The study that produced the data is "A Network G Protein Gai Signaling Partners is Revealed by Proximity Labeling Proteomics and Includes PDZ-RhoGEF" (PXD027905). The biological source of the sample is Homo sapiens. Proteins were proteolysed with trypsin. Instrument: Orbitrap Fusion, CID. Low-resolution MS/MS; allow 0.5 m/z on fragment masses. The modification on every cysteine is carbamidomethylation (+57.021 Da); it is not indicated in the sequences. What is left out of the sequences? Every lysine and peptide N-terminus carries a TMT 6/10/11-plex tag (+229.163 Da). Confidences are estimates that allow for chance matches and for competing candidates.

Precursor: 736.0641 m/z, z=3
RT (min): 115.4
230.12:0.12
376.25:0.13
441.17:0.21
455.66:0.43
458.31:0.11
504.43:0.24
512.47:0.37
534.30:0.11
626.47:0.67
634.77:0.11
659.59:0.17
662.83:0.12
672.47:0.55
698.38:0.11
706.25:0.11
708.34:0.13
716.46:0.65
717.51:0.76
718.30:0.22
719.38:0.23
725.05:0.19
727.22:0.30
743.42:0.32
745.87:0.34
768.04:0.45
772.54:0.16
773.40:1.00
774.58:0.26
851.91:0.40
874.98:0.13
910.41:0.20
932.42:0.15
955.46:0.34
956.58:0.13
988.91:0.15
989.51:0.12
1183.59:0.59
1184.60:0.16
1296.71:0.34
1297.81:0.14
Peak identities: nothing assigned
Putative peptide: not identified